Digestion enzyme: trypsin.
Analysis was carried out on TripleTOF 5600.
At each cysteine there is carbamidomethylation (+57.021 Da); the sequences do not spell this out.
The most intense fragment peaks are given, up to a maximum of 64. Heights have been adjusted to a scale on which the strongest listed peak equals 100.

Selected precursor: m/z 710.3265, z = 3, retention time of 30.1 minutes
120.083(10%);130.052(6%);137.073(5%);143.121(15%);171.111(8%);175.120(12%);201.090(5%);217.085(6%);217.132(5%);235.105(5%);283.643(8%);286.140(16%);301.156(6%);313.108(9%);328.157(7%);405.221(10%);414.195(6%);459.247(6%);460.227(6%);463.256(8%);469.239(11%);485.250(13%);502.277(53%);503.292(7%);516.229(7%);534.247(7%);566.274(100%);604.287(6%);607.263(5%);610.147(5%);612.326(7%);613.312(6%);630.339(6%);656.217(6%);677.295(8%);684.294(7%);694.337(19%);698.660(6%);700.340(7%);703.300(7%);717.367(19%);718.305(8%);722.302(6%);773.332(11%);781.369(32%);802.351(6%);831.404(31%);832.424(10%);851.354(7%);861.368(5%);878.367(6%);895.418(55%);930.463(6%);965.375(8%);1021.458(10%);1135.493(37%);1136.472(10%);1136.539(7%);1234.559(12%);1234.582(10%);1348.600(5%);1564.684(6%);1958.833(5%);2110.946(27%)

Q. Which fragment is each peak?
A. y1 +R 175.120, y4 +PFM(ox) 566.274, y4^2 283.643, y5 +Q 694.337, y6 +S 781.369, y7 +N 895.418, y16 1958.833, b2 +GL 171.111, b3 +D 286.140, b5 +FT 534.247, b9 1021.458, b10 +N 1135.493, b11 +V 1234.559, b12 +N 1348.600, y4-CH4SO 502.277, y5-CH4SO 630.339, y6-CH4SO 717.367, b14-H2O^2 773.332, imm. F 120.083

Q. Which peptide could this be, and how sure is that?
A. GLDFTKDDENVNSQPFM(ox)R
Confidence in the match: very strong

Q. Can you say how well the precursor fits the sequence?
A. A theoretical m/z of 710.3250 puts the error at +2.1 ppm.